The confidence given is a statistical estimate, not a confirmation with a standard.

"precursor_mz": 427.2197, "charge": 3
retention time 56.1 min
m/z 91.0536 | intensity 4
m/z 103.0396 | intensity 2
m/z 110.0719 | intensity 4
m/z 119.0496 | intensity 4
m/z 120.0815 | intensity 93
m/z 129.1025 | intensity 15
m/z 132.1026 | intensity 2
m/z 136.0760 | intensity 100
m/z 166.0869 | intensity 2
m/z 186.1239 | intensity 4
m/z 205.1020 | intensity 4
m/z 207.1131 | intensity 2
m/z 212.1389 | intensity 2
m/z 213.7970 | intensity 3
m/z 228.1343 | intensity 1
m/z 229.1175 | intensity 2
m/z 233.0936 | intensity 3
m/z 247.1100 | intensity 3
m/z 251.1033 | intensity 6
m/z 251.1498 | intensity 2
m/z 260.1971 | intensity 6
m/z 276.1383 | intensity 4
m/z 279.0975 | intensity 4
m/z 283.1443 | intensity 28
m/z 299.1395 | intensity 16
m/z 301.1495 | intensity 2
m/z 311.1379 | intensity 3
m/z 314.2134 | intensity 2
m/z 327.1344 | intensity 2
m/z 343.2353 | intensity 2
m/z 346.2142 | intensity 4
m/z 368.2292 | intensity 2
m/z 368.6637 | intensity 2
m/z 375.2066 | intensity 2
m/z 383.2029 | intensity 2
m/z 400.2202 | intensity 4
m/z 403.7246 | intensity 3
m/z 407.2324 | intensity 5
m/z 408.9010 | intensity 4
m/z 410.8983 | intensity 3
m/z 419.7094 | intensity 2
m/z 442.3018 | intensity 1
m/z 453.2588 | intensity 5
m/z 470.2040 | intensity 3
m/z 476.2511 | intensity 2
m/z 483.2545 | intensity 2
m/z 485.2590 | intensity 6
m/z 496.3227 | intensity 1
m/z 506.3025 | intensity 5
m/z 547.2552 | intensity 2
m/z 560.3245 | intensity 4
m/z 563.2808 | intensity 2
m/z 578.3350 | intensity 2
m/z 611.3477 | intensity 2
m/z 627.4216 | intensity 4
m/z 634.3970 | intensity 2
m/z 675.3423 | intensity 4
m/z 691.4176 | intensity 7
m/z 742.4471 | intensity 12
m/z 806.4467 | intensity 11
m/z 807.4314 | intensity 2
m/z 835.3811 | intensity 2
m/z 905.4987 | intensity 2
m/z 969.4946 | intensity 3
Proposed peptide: FYYDGKVM(ox)KL
Conf.: very strong, 99%
Theoretical neutral mass: 1278.6318 Da
Mass error: +4.2 ppm
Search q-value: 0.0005
From protein: DNA topoisomerase 1 (TOP1, P11387)
Residues: 240-249
Taxon: Homo sapiens
Measured neutral mass: 1278.637 Da
Order taken from the database: F1-Y2
Assignments:
| m/z | ion |
|---|---|
| 120.08 | immonium F |
| 132.10 | y1 |
| 136.08 | immonium Y |
| 186.12 | internal-GK |
| 247.11 | internal-VM(ox) |
| 251.10 | internal-YD-CO |
| 260.20 | y2 |
| 276.14 | internal-M(ox)K |
| 279.10 | internal-YD |
| 283.14 | a2 |
| 299.14 | internal-YY-CO |
| 301.15 | internal-DGK |
| 311.14 | b2 |
| 314.21 | y6-CH4SO^2+ |
| 327.13 | internal-YY |
| 343.24 | y3-CH4SO |
| 346.21 | y6^2+ |
| 375.21 | internal-KVM(ox) |
| 400.22 | internal-DGKV |
| 403.72 | y7^2+ |
| 407.23 | y3 |
| 442.30 | y4-CH4SO |
| 453.26 | y8-CH4SO^2+ |
| 476.25 | y8-H2O^2+ |
| 485.26 | y8^2+ |
| 506.30 | y4 |
| 627.42 | y6-CH4SO |
| 634.40 | y5 |
| 691.42 | y6 |
| 742.45 | y7-CH4SO |
| 806.45 | y7 |

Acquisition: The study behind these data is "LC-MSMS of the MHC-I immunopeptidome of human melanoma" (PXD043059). Sample organism: Homo sapiens. Experimental condition: extract: MHC class I immunoprecipitated peptides. No protease step here; the peptides were measured undigested. The experiment used orbitrap as its mass spectrometer.